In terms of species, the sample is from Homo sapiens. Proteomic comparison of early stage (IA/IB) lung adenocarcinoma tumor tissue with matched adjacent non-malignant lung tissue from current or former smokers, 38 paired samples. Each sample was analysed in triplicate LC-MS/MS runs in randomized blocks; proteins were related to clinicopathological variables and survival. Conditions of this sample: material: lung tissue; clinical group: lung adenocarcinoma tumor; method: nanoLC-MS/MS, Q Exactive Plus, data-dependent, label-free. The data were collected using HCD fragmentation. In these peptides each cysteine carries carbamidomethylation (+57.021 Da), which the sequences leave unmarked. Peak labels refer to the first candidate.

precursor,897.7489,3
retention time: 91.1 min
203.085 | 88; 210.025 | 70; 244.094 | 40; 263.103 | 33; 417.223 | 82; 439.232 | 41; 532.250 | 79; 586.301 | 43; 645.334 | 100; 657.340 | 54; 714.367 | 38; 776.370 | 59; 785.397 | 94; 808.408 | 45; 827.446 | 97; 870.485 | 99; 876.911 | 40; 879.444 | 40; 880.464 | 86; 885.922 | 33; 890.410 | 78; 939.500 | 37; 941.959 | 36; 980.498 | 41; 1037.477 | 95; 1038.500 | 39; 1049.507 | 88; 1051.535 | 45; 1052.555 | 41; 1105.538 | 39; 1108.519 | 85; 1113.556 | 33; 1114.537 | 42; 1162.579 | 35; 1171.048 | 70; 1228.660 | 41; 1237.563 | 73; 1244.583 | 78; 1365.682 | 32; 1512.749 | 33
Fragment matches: 417.223 (y3) | 532.250 (y4) | 645.334 (y5) | 776.370 (y6) | 890.410 (y7) | 1037.477 (y8) | 1108.519 (y9) | 1237.563 (y10) | 1365.682 (y11) | 1512.749 (y12) | 941.959 (y15 2+) | 1049.507 (y17 2+) | 1113.556 (y18 2+) | 1171.048 (y19 2+) | 1244.583 (y20 2+) | 203.085 (b2) | 876.911 (y14-NH3 2+) | 244.094 (int(DQ)) | 263.103 (int(FD))
Candidates, best first:
- AMFDQSQIQEFKEAFNMIDQNR picked at isotope +1 - strong
Chemical formula: C116H176N32O38S2
Backbone bonds with an ion: 15 of 21
Observed mass: 2690.225 Da (M+1 peak)
Order taken from the database: A1-M2, S6-Q7, I8-E10, Q20-R22